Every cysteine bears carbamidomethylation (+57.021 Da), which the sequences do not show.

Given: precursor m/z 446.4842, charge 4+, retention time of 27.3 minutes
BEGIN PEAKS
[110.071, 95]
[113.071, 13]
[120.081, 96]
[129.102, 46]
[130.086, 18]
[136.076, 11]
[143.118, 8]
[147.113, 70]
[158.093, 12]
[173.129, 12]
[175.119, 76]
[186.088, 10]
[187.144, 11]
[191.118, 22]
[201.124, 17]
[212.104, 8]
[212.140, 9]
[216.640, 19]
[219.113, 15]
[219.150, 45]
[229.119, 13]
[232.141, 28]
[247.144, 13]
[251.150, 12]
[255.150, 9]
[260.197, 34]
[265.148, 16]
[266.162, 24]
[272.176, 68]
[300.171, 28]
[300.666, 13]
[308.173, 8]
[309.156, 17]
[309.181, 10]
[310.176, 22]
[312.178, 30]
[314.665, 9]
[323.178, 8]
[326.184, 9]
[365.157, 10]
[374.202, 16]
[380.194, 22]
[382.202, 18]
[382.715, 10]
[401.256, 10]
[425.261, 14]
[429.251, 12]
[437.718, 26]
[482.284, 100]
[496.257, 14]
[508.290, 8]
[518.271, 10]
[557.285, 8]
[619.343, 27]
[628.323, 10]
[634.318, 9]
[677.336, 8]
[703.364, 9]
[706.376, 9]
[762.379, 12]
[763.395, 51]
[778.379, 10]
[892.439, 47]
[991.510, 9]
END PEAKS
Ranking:
#1 HKPPNAFVEGSHGIHR	99%
Modified residues: none
Bonds covered: 11 of 15
Taxon: Homo sapiens
Ions assigned: 110.071 (imm. H), 120.081 (imm. F), 158.093 (y1-NH3), 175.119 (y1), 186.088 (internal NA), 191.118 (internal AF-CO), 201.124 (internal VE-CO), 212.104 (internal PN), 219.113 (internal AF), 219.150 (internal FV-CO), 229.119 (internal VE), 247.144 (internal FV), 251.150 (internal IH), 266.162 (b2), 308.173 (internal HGI), 309.156 (internal PPN), 310.176 (y5^2+), 312.178 (y2), 314.665 (b6-NH3^2+), 323.178 (b6^2+), 380.194 (y10^3+), 382.202 (y7^2+), 425.261 (y3), 437.718 (y8-H2O^2+), 482.284 (y4), 496.257 (y9^2+), 557.285 (b5-NH3), 619.343 (y5), 628.323 (b6-NH3), 706.376 (y6), 763.395 (y7), 892.439 (y8), 991.510 (y9)

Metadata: The specimen is from Homo sapiens. The sample: clinical group: histologically normal; time: adult; material: frontal cortex; extract: SDS-PAGE gel protein fractionation; method: gel fractionation, LTQ Orbitrap Elite; fraction: 08. Fragmentation was carried out by HCD.